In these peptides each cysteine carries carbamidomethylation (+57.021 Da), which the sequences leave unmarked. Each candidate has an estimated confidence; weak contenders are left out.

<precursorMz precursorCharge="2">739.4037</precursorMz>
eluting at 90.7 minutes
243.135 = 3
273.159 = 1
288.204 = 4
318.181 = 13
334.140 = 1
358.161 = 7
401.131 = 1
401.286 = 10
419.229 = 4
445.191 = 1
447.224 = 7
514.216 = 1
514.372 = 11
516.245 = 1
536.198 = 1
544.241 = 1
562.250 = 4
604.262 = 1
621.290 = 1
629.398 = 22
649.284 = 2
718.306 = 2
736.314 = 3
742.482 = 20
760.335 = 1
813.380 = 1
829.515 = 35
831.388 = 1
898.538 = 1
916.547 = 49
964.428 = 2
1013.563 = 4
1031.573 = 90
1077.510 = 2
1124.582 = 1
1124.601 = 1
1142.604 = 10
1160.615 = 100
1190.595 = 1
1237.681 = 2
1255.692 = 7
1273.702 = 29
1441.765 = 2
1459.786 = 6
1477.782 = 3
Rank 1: GFIEDSSLDLLLR
How sure: 99%
Modifications: none
Formula: C66H108N16O22
Mass error: +7.1 ppm
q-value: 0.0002
Precursor neutral mass: 1476.793 Da
Residues whose order the peaks leave open: G1-F2, L12-R13
Marked peaks:
ion	m/z
y_2	288.204
y_3	401.286
y_4	514.372
y_5	629.398
y_6	742.482
y_7	829.515
y_8	916.547
y_9	1031.573
y_10	1160.615
y_11	1273.702
b_3	318.181
b_4	447.224
b_5	562.250
b_6	649.284
b_7	736.314
b_9	964.428
b_10	1077.510
b_11	1190.595
y_8-H2O	898.538
y_9-H2O	1013.563
y_10-H2O	1142.604
y_11-H2O	1255.692
b_5-H2O	544.241
b_7-H2O	718.306
b_8-H2O	831.388
a_4	419.229
a_6	621.290
parent	1477.782
IE internal	243.135
IED internal	358.161
IEDS internal	445.191

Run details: The enzyme used for digestion was trypsin. The mass spectrometer used for acquisition was timsTOF HT.